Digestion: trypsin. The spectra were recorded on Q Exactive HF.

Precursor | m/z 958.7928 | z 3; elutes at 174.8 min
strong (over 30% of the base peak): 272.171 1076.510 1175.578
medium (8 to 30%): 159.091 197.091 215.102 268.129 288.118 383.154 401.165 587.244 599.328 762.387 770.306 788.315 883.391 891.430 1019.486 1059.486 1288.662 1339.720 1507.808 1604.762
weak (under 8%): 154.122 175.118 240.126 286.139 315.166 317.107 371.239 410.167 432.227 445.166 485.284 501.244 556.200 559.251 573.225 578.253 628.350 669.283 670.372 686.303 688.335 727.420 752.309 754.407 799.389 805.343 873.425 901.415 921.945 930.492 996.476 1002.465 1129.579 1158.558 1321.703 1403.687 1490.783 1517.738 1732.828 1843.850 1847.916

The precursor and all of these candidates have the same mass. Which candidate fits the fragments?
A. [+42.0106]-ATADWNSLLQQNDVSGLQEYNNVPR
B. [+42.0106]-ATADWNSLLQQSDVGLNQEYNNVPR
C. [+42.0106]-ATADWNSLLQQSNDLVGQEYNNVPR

C, sequence [+42.0106]-ATADWNSLLQQSNDLVGQEYNNVPR. b and y ion matches: 16 for A, 17 for B and 20 for C.

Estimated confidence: very strong
Labelled peaks: 1076.510: y9 | 272.171: y2 | 1175.578: y10 | 762.387: y6 | 288.118: int. TAD | 891.430: y7 | 401.165: b4 | 770.306: b7-H2O | 1604.762: y14 | 788.315: b7 | 1059.486: y9-NH3 | 1019.486: y8 | 587.244: b5 | 383.154: b4-H2O | 215.102: b2 | 1288.662: y11 | 268.129: b3-H2O | 197.091: b2-H2O | 159.091: imm(W) | 883.391: b8-H2O | 599.328: y5 | 1403.687: y12 | 1517.738: y13 | 175.118: y1 | 286.139: b3 | 1732.828: y15 | 371.239: y3 | 921.945: y16-H2O++ | 485.284: y4 | 559.251: a5 | 317.107: int. SND | 1158.558: y10-NH3 | 873.425: y7-H2O | 445.166: int. QSND | 501.244: y8-H2O++ | 1002.465: y8-NH3 | 1843.850: y16-NH3 | 996.476: b9-H2O | 315.166: int. NSL